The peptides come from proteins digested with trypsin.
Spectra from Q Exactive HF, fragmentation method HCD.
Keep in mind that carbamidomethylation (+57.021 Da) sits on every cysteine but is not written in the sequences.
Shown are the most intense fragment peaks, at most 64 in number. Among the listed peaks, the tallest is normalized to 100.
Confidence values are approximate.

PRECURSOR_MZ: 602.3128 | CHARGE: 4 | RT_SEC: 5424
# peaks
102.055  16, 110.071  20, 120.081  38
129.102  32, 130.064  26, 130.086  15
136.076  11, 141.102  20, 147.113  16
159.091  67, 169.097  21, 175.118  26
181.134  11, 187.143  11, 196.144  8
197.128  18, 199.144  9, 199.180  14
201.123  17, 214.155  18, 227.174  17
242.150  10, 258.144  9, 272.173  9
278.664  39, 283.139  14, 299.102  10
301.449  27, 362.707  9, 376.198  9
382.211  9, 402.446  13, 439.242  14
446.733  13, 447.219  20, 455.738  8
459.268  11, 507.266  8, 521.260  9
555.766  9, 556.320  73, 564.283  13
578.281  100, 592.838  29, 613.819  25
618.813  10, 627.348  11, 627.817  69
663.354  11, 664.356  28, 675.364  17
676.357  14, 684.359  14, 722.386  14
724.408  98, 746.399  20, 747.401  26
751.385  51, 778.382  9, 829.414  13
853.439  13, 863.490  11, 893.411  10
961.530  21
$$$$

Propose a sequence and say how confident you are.
LRDVTHSTMNVLWEPAPGQVR
Estimated confidence: high, 99%
Runners-up: nothing close

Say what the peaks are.
- y1, 175.118
- y4, 459.268
- y5, 556.320
- y5++, 278.664
- y6, 627.348
- y7, 724.408
- y7++, 362.707
- y8, 853.439
- b6, 722.386
- b8++, 455.738
- b9++, 521.260
- b10++, 578.281
- b11++, 627.817
- b12++, 684.359
- b8-H2O++, 446.733
- b8-NH3++, 447.219
- b11-H2O++, 618.813
- b12-H2O++, 675.364
- internal-PA-CO, 141.102
- internal-PA, 169.097
- internal-VT, 201.123
- internal-PGQ, 283.139
- imm E, 102.055
- imm H, 110.071
- imm W, 159.091